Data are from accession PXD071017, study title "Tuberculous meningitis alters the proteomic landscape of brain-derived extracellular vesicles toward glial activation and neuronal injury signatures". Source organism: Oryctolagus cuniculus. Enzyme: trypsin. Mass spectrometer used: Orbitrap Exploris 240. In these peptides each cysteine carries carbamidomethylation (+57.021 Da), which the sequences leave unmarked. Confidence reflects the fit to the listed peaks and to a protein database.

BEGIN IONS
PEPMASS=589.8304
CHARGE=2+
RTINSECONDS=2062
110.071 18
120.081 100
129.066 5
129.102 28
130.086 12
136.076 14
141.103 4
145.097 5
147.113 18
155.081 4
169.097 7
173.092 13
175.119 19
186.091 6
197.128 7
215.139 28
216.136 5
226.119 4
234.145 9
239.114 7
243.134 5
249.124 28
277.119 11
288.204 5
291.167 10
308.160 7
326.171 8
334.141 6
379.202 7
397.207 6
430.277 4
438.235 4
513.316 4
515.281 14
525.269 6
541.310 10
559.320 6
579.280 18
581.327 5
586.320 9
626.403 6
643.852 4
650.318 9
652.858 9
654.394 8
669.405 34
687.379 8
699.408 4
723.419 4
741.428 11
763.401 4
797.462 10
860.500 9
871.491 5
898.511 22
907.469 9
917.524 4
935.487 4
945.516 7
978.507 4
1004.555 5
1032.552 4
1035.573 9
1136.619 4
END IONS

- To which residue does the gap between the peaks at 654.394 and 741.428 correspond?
  gap=87.034; residue=serine (S); residue mass=87.032

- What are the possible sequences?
  RTPSVISFGSK
Estimated confidence: confident, 99%

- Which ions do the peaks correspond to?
  147.11 y1
234.15 y2
291.17 y3
438.24 y4
525.27 y5
541.31 b5
654.39 b6
741.43 b7
945.52 b9
1032.55 b10
129.10 y1-H2O
130.09 y1-NH3
216.14 y2-H2O
723.42 b7-H2O
513.32 a5
626.40 a6
917.52 a9
1004.56 a10
120.08 imm F
Further peaks fit a co-eluting peptide: FEGEPATHTQPGVQLR/3 at m/z 589.63, with y1 175.12, b2 277.12, y2 288.20, b3 334.14, y6 669.41, y7 797.46, y8 898.51, y9 1035.57, y10 1136.62